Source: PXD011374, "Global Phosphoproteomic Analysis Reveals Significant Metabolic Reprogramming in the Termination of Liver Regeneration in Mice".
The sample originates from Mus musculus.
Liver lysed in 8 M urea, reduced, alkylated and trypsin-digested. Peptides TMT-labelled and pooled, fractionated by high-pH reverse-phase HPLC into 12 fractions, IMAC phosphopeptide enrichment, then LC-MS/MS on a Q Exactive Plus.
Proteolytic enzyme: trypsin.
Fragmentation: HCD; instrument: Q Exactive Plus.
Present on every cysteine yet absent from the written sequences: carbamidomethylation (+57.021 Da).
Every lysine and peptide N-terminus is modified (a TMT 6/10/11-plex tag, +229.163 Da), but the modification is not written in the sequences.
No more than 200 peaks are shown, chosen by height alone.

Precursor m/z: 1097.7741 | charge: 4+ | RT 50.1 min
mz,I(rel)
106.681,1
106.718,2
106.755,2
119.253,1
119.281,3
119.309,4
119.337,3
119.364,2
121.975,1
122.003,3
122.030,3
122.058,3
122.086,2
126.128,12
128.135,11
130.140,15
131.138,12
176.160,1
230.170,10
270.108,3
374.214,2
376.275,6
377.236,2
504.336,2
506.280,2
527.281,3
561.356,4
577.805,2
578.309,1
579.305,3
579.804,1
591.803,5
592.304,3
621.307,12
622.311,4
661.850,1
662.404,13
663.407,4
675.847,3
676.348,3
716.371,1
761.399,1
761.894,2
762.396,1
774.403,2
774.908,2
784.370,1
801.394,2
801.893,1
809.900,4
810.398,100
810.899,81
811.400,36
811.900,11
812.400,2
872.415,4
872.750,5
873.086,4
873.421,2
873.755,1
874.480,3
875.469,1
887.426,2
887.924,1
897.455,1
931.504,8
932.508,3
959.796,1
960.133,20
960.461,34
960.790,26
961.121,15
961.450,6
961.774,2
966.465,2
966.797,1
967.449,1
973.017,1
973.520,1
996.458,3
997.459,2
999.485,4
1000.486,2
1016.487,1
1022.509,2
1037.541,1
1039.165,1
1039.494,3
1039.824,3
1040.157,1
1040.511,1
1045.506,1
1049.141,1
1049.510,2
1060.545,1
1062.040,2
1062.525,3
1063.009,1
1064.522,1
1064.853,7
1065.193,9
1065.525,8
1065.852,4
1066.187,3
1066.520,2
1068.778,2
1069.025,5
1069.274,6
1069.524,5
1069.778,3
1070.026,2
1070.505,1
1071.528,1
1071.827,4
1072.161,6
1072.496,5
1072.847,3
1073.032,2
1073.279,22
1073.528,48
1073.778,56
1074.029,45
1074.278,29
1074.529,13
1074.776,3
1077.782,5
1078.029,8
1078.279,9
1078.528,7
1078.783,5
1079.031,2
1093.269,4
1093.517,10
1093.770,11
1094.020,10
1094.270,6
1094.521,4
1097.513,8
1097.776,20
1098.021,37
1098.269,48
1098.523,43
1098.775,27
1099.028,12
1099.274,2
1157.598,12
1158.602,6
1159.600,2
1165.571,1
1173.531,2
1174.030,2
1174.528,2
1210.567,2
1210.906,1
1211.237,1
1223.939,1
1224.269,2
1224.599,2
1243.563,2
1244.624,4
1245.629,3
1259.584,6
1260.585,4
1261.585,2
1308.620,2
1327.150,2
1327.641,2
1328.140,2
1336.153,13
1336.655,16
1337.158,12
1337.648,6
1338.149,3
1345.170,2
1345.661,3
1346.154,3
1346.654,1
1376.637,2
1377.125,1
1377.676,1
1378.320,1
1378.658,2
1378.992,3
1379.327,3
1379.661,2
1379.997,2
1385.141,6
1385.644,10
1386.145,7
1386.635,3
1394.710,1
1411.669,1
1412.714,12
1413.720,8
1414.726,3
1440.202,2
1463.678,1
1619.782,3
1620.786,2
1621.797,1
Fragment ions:
ion	m/z
tag reporter	126.13
tag reporter	128.14
tag reporter	130.14
tag reporter	131.14
cleaved tag	230.17
int(PGD)	270.11
y1	376.28
b1	377.24
y2	504.34
b2	506.28
b6++	527.28
y3	561.36
y9++	579.31
y9++ isotope	579.80
b7++	591.80
b7++ isotope	592.30
b3	621.31
b3 isotope	622.31
y4	662.40
y4 isotope	663.41
b9++	675.85
b9++ isotope	676.35
b4	784.37
b12-H2O++	801.39
b12-H2O++ isotope	801.89
b12++	810.40
b12++ isotope	810.90
b12++ 2nd isotope	811.40
b12++ 3rd isotope	811.90
b21+++	872.42
b21+++ isotope	872.75
b21+++ 2nd isotope	873.09
b21+++ 3rd isotope	873.42
y6	874.48
b5	897.46
y7	931.50
y7 isotope	932.51
b15++	967.45
y17-H3PO4++	973.02
y17-H3PO4++ isotope	973.52
y18-H3PO4++	1037.54
y8	1060.55
precursor-H3PO4++++	1073.28
precursor-H3PO4++++ isotope	1073.53
precursor-H3PO4++++ 2nd isotope	1073.78
precursor-H3PO4++++ 3rd isotope	1074.03
precursor-H2O++++	1093.27
precursor-NH3++++	1093.52
precursor-NH3++++ isotope	1093.77
precursor-NH3++++ 2nd isotope	1094.02
precursor-NH3++++ 3rd isotope	1094.27
precursor++++	1097.78
precursor++++ isotope	1098.02
precursor++++ 2nd isotope	1098.27
precursor++++ 3rd isotope	1098.52
y9	1157.60
y9 isotope	1158.60
y9 2nd isotope	1159.60
b7-NH3	1165.57
b19++	1173.53
b19++ isotope	1174.03
b19++ 2nd isotope	1174.53
y10	1244.62
y10 isotope	1245.63
y24-H3PO4++	1336.15
y24-H3PO4++ isotope	1336.66
y24-H3PO4++ 2nd isotope	1337.16
y24-H3PO4++ 3rd isotope	1337.65
y24-NH3++	1376.64
y24++	1385.14
y24++ isotope	1385.64
y24++ 2nd isotope	1386.15
y24++ 3rd isotope	1386.64
y12-H2O	1394.71
y12	1412.71
y12 isotope	1413.72
y12 2nd isotope	1414.73
b12	1619.78
b12 isotope	1620.79
b12 2nd isotope	1621.80
Peptide matches: {"FEDYLREPAPGDPGCGPEELRPPS(ph)PASPEGPDTGQK": "95%"}
Formula: C182[13C]8H290N47[15N]2O66PS; Monoisotopic mass: 4387.0510 Da; Precursor error: +3.7 ppm; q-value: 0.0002; Source protein: Oxidation resistance protein 1 (Oxr1, E9Q0A7); Protein positions: 36-71; Residues whose order the peaks leave open: P8-A9, P10-D12, P13-C15, G16-E19, L20-R21, P22-S24, P25-A26, P31-D32